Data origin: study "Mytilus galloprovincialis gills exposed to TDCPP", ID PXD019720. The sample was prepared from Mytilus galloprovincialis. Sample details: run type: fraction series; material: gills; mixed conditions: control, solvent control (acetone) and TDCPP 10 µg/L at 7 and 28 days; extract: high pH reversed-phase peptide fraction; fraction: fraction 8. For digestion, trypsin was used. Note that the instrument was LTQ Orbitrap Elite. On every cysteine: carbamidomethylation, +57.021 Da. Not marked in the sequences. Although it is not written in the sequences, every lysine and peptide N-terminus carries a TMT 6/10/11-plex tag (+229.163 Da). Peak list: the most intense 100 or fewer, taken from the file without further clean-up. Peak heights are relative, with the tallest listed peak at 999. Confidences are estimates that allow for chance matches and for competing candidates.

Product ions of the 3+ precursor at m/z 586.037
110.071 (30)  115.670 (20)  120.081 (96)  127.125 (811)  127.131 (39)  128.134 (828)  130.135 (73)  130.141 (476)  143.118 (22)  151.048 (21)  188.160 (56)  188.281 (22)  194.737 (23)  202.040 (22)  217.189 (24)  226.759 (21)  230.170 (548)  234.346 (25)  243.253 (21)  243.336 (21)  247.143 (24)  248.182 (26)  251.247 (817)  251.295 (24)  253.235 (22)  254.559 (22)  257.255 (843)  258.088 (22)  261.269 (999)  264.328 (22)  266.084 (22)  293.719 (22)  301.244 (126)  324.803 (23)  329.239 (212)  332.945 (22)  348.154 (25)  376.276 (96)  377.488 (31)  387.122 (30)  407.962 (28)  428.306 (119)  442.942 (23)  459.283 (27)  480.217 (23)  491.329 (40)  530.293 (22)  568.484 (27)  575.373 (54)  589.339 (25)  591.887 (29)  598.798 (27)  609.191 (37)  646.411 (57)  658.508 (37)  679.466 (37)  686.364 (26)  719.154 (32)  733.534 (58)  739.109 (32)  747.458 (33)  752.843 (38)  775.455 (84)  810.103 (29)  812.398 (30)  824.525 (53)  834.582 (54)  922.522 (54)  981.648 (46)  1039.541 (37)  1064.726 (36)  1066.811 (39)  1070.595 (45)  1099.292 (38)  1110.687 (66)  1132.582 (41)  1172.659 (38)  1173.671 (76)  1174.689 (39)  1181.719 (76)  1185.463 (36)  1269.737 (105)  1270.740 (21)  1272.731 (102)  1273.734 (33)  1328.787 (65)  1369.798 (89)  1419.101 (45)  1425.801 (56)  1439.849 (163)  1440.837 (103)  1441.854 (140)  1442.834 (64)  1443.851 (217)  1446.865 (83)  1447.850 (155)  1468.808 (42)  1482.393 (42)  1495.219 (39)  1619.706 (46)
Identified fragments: y1 (376.276); y2 (733.534); y3 (834.582); y4 (981.648); y4²⁺ (491.329); y5 (1110.687); y6 (1181.719); y7 (1328.787); b1 (329.239); b2 (428.306); b3 (575.373); b4 (646.411); b5 (775.455); b6 (922.522); a1 (301.244); a5 (747.458); imm(F) (120.081); tag ion (230.170); reporter ion (127.125); reporter ion (127.131); reporter ion (128.134); reporter ion (130.135); reporter ion (130.141)
Candidate sequences:
  VVFAEFTKK 0.99
Mods: only the fixed ones; Elemental formula: C76[13C]12H141N14[15N]3O19; Monoisotopic mass: 1755.0903 Da; Bond coverage: 8 of 8; Protein's organism: Mytilus galloprovincialis; Precursor neutral mass: 1755.089 Da; Residues the ladder does not order: none